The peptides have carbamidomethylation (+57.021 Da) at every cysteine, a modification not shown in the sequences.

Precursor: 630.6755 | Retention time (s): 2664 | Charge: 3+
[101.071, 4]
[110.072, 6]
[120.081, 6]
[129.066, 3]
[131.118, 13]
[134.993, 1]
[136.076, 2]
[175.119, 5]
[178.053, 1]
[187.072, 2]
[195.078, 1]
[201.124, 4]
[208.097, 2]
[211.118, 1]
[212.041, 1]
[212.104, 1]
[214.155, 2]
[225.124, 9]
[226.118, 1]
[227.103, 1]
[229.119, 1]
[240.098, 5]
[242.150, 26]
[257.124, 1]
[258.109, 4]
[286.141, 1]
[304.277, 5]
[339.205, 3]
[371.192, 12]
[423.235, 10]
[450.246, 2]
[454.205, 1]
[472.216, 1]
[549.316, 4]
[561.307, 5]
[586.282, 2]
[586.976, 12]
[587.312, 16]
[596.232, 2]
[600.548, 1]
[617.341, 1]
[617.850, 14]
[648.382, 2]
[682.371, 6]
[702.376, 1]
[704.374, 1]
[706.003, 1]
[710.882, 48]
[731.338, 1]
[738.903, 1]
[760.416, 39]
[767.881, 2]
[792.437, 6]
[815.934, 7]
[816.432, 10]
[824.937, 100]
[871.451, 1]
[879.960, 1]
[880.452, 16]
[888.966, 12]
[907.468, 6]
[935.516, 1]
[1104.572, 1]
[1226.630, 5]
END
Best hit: IQEVGEITNLRVN[Deamidated]FTR, probability 50%; or IQEVGEITN[Deamidated]LRVNFTR, probability 45%
The doubt is over which residue is modified.
Protein match: Laminin subunit beta-3 (LAMB3, Q13751)
Precursor neutral mass: 1889.005 Da
Fragment ions, taking the likeliest candidate:
immonium Q	101.07
immonium F	120.08
y1	175.12
GE internal	187.07
EV-28 internal	201.12
a2	214.16
b2-17	225.12
EV internal	229.12
QE-18 internal	240.10
b2	242.15
QE internal	258.11
EVG internal	286.14
b3	371.19
y3	423.24
y9(2+)	561.31
y10(2+)	617.85
y11(2+)	682.37
y12(2+)	710.88
y13(2+)	760.42
y14-18(2+)	815.93
y14-18(2+) isotope	816.43
y14(2+)	824.94
y15-18(2+)	879.96
y15-17(2+)	880.45
y15(2+)	888.97
y9-17	1104.57

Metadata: Organism of origin: Homo sapiens. The sample: strain: U2OS; material: cells; method: Q Exactive HF; fraction: F5. The proteins were cleaved with trypsin. MS2 fragmentation method: HCD.